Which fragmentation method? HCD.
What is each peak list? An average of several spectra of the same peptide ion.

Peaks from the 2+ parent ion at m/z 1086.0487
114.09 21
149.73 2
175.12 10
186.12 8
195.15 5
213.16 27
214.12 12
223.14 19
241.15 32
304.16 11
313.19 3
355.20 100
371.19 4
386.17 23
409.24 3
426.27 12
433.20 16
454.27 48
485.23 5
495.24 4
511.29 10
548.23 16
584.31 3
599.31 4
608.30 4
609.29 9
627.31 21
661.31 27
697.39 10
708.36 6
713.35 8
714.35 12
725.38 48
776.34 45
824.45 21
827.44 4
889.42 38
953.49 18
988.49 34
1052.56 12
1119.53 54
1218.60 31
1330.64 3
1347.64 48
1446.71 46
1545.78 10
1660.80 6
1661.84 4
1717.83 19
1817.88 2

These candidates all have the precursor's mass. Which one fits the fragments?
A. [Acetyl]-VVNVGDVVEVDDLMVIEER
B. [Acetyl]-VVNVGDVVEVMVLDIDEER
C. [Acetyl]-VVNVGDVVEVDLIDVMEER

Choose B, [Acetyl]-VVNVGDVVEVMVLDIDEER.

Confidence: 99%
Fragment ions: 175.12 -> y1, 304.16 -> y2, 433.20 -> y3, 548.23 -> y4, 661.31 -> y5, 776.34 -> y6, 889.42 -> y7, 988.49 -> y8, 1119.53 -> y9, 1218.60 -> y10, 1347.64 -> y11, 1446.71 -> y12, 1545.78 -> y13, 1660.80 -> y14, 1717.83 -> y15, 241.15 -> b2, 355.20 -> b3, 454.27 -> b4, 511.29 -> b5, 725.38 -> b7, 824.45 -> b8, 953.49 -> b9, 1052.56 -> b10, 223.14 -> b2-H2O, 608.30 -> b6-H2O, 609.29 -> b6-NH3, 708.36 -> b7-NH3, 114.09 -> a1, 213.16 -> a2, 426.27 -> a4, 697.39 -> a7, 186.12 -> int VN-CO, 214.12 -> int VN, 313.19 -> int VNV, 371.19 -> int VGDV, 386.17 -> int NVGD